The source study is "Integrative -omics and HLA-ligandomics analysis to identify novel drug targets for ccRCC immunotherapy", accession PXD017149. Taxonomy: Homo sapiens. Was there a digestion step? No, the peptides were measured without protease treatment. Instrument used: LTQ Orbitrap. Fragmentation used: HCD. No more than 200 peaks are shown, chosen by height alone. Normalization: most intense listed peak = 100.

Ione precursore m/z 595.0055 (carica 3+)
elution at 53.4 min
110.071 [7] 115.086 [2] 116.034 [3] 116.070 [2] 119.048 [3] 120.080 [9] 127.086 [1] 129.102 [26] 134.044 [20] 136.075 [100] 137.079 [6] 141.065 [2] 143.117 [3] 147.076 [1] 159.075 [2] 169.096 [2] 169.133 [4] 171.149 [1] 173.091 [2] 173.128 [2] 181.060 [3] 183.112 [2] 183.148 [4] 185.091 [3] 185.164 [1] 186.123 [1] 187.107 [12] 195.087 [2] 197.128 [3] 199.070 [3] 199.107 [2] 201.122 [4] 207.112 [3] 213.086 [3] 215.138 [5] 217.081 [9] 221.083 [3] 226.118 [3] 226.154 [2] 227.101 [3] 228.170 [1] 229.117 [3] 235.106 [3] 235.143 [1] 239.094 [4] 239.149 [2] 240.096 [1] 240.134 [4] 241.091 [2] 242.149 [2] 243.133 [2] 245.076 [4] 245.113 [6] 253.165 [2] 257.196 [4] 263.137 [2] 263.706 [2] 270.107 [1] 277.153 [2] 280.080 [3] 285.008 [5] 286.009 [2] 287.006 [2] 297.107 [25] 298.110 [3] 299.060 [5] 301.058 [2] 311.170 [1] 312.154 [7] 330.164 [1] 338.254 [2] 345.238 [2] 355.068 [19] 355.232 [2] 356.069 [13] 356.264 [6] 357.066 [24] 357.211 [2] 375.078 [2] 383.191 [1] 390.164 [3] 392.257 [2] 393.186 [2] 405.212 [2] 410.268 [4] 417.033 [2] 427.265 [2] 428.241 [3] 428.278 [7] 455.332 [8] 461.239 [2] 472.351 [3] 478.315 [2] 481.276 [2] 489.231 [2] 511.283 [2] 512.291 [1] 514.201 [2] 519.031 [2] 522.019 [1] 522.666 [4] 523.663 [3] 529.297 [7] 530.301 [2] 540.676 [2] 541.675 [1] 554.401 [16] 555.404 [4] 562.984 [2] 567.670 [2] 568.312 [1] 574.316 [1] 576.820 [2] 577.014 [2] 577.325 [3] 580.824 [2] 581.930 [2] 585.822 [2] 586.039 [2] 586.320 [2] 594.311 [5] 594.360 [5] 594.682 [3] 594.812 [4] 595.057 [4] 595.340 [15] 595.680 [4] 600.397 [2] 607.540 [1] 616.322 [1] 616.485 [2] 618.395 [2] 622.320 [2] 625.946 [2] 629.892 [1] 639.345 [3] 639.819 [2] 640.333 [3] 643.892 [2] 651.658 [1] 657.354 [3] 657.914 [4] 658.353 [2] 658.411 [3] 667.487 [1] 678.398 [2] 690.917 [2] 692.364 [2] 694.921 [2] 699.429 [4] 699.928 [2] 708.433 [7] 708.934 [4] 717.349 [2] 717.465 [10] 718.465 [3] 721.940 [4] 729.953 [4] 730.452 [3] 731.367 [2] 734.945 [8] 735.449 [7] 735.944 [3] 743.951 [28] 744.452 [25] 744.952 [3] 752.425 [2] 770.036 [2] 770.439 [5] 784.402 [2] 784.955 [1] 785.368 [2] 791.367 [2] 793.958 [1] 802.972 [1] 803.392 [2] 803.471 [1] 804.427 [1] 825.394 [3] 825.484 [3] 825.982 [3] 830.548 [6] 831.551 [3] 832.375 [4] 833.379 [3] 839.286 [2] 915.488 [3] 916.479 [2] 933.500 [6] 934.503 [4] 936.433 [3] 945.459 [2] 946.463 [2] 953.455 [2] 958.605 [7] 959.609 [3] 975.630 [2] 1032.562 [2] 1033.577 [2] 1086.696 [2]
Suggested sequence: KKVVVYLQKLDTAYD
Probability: 0.99
PTMs: none
Calculated monoisotopic mass: 1781.9927 Da
Backbone bonds with an ion: 13 of 14
From protein: Dipeptidyl peptidase 1 (CTSC, P53634)
Neutral mass: 1781.995 Da
Interpreted peaks: y_1 = 134.04 | y_2 = 297.11 | y_7 = 825.39 | y_8 = 953.46 | b_2 = 257.20 | b_2++ = 129.10 | b_3 = 356.26 | b_4 = 455.33 | b_4++ = 228.17 | b_5 = 554.40 | b_6 = 717.47 | b_7 = 830.55 | b_8 = 958.61 | b_9 = 1086.70 | b_10++ = 600.40 | b_11++ = 657.91 | b_12++ = 708.43 | b_13++ = 743.95 | b_14++ = 825.48 | y_1-H2O = 116.03 | y_8-NH3 = 936.43 | b_3-H2O = 338.25 | b_12-H2O++ = 699.43 | b_13-H2O++ = 734.95 | int. TA = 173.09 | int. DT-H2O = 199.07 | int. LD-CO = 201.12 | int. AY-CO = 207.11 | int. DT = 217.08 | int. LD = 229.12 | int. AY = 235.11 | int. VY-CO = 235.14 | int. LQ = 242.15 | int. VY = 263.14 | int. YL = 277.15 | int. LDT-H2O = 312.15 | int. LDT = 330.16 | int. KLD = 357.21 | int. YLQ = 405.21 | Y immonium = 136.08 | Y immonium isotope = 137.08 | y_2 isotope = 298.11 | b_5 isotope = 555.40 | b_11++ isotope = 658.41 | b_12-H2O++ isotope = 699.93 | b_12++ isotope = 708.93 | b_6 isotope = 718.47 | b_13-H2O++ isotope = 735.45 | b_13++ isotope = 744.45 | b_13++ 2nd isotope = 744.95 | b_14++ isotope = 825.98 | b_7 isotope = 831.55 | b_8 isotope = 959.61